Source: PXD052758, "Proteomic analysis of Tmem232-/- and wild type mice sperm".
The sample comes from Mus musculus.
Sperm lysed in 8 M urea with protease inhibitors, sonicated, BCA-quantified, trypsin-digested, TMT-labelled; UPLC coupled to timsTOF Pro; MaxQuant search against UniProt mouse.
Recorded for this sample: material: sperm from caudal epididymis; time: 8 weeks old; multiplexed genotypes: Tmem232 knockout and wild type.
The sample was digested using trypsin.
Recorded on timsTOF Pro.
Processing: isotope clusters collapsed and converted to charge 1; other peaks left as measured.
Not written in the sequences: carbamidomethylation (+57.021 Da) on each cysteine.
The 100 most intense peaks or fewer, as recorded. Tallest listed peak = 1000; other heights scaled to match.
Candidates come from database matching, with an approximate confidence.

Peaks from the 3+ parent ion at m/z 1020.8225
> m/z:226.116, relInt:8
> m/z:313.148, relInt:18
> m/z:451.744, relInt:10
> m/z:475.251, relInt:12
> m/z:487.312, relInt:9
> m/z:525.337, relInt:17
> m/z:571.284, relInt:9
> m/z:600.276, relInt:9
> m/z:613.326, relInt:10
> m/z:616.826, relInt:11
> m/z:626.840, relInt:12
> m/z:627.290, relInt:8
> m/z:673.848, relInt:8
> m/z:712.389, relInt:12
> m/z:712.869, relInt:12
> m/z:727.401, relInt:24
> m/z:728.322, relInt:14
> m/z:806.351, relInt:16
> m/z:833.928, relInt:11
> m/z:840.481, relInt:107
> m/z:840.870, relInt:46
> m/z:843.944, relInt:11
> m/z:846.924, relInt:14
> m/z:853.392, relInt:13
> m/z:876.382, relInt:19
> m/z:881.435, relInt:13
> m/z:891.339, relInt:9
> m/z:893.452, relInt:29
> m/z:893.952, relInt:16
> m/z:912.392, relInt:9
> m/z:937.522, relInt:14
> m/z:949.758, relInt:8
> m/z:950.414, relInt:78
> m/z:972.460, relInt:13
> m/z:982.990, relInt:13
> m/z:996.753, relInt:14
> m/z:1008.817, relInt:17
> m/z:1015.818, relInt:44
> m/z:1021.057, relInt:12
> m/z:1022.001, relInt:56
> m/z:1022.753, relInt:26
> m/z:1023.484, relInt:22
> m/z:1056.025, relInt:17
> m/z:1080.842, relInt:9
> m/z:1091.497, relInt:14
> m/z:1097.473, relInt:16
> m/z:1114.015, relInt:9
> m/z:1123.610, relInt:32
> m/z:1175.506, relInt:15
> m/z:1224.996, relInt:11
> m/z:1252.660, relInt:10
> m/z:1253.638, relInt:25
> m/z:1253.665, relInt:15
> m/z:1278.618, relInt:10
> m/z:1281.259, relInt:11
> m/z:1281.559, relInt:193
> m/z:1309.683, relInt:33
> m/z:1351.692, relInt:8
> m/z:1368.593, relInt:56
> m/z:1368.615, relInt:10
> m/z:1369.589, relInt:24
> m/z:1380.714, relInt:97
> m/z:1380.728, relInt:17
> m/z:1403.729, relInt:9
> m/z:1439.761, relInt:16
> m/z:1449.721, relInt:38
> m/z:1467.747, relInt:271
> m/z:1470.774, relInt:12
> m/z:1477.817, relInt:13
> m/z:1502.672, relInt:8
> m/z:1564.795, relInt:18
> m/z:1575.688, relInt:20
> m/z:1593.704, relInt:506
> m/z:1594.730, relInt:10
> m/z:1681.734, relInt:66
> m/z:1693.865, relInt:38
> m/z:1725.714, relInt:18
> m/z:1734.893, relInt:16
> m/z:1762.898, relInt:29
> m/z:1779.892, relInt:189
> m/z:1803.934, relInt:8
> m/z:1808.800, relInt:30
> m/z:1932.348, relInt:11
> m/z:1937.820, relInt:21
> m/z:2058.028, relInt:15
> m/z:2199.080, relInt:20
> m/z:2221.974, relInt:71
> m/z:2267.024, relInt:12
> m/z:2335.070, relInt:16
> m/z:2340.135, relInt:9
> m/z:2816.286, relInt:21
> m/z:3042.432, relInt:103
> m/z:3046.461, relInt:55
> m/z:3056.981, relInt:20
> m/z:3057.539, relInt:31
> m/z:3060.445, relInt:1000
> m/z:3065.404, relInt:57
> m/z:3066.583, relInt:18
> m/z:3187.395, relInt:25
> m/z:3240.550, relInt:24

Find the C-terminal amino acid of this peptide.
Lysine, i.e. K.

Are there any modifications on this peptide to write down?
No modifications to list.

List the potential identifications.
KPSLVSDLPWEGASPQSPSFSGSEDSGSPK
Estimated probability: 99%

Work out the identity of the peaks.
precursor 3060.45, y16 1593.70, b14 1467.75, y13 1281.56, b17 1779.89, b8 840.48, b13 1380.71, y10 950.41, y14 1368.59, y17^2+ 840.87, b14-18 1449.72, b12 1309.68, b10 1123.61, y19 1808.80, y14 isotope 1369.59, b7 727.40, y20 1937.82, y16-18 1575.69, y18^2+ 876.38, int SPQ 313.15, b15 1564.80, b20^2+ 1056.03, b5 525.34, y11 1097.47, y8 806.35, b11 isotope 1253.67, b16^2+ 846.92, b9 937.52, b17-18^2+ 881.44, y5 475.25, b11^2+ 626.84, b11 1252.66

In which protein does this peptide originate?
Beta-2-syntrophin (Sntb2, Q61235), residues 186 to 215.